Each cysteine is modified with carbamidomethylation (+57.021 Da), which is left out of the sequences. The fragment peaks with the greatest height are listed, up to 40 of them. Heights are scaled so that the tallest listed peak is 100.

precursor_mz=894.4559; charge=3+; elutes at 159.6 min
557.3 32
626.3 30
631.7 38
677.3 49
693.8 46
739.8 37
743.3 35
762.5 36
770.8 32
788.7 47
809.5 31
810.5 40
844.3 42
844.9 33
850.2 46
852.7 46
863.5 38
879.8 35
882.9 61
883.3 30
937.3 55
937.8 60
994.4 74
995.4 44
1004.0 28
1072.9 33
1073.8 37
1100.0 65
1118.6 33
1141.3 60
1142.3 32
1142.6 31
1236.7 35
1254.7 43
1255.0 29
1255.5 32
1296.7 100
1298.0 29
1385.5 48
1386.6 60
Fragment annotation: 677.3 (y6+), 994.4 (y9+ +TTD), 1385.5 (y12+ +PFF), 693.8 (y12++), 937.3 (y18++), 1100.0 (y21++ +VIL), 809.5 (b7+), 1296.7 (b13+), 770.8 (b15++ +PF), 844.3 (b16++ +F), 995.4 (y9+ iso1)
Candidate sequences:
#1 NNRVVILSAGTGNPFFTTDSAACLR	90%
Modified residues: only the fixed ones | Monoisotopic mass: 2680.3391 Da | Error: +2.5 ppm | Explained intensity: 34% | Protein's organism: Escherichia coli | Order not fixed by the main ion series: N1-V4, V5-L7, S8-N13, P14-F15, T17-D19, S20-R25

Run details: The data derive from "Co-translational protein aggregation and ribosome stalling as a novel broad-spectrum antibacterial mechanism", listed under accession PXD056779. The sample under study is from Escherichia coli. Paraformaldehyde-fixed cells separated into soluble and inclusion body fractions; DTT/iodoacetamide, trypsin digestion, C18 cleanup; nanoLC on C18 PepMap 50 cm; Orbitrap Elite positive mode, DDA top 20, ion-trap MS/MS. Enzyme: trypsin. Instrument for these spectra: LTQ Orbitrap Elite. The fragment scans are low resolution (about ±0.5 m/z).